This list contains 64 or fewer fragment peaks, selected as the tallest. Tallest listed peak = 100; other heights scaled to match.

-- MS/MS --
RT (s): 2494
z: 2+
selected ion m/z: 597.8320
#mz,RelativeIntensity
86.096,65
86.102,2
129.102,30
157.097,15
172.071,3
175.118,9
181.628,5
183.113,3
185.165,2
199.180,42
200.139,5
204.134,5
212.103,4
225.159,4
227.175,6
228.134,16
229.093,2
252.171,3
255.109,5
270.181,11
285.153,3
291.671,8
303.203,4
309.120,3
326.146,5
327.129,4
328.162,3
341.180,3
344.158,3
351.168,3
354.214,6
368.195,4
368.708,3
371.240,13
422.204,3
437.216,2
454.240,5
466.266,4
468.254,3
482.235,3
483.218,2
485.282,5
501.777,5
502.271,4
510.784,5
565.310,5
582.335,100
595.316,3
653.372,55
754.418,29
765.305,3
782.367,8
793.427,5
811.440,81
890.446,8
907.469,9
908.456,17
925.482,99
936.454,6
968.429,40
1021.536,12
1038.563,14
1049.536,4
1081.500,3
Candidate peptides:
1. GVINGTAPNPVR: very strong, 99%
Calculated mass: 1193.6517 Da | Precursor mass error: -1.9 ppm | Explained intensity: 75% | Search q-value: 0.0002
Peak assignments: 175.118 [y1]; 371.240 [y3]; 485.282 [y4]; 582.335 [y5]; 653.372 [y6]; 754.418 [y7]; 811.440 [y8]; 925.482 [y9]; 1038.563 [y10]; 157.097 [b2]; 270.181 [b3]; 354.214 [y3-NH3]; 468.254 [y4-NH3]; 565.310 [y5-NH3]; 368.708 [y7-H2O²⁺]; 793.427 [y8-H2O]; 907.469 [y9-H2O]; 908.456 [y9-NH3]; 454.240 [y9-H2O²⁺]; 1021.536 [y10-NH3]; 510.784 [y10-H2O²⁺]; 252.171 [b3-H2O]; 595.316 [b7-H2O]; 129.102 [a2]; 172.071 [internal-NG]; 200.139 [internal-IN-CO]; 212.103 [internal-PN]; 228.134 [internal-IN]; 285.153 [internal-ING]; 344.158 [internal-NGTA]; 86.096 [imm(L/I)]
Probably mixed in: LIGESNDYVGK [z=2] - 204.134 [y2]; 227.175 [b2]; 303.203 [y3]; 466.266 [y4]; 782.367 [y7]; 968.429 [y9]

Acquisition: The sample was taken from Arabidopsis thaliana. The proteins underwent trypsin digestion. Spectra were recorded on Orbitrap Fusion using HCD fragmentation.